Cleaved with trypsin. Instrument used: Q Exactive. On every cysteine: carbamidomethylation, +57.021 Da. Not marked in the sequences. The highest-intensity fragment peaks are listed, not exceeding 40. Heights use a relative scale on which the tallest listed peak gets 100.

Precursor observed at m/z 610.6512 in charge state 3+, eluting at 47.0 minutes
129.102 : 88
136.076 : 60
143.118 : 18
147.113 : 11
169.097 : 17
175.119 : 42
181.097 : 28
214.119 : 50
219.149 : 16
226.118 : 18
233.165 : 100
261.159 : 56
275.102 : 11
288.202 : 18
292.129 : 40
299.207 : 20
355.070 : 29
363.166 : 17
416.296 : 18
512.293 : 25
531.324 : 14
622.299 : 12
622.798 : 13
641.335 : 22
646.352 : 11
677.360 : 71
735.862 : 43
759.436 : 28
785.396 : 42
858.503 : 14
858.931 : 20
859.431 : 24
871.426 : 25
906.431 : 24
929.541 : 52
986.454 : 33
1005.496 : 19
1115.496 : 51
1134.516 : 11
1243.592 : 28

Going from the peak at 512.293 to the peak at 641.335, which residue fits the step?
The separation is 129.042, consistent with glutamate (E) at residue mass 129.043.

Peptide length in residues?
Number of residues: 16.

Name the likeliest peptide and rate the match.
IFVGGIKEDTEESHLR
Posterior probability: 99%

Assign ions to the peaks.
y1 at 175.119 | y2 at 288.202 | y4 at 512.293 | y5 at 641.335 | y7 at 871.426 | y8 at 986.454 | y9 at 1115.496 | y10 at 1243.592 | y10²⁺ at 622.299 | y13²⁺ at 735.862 | y14²⁺ at 785.396 | y15²⁺ at 858.931 | b2 at 261.159 | a2 at 233.165 | internal-VGG at 214.119 | internal-GIK at 299.207 | y10²⁺ iso1 at 622.798 | y15²⁺ iso1 at 859.431

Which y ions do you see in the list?
y1, y2, y4, y5, y7, y8, y9, y10, y13, y14 and y15.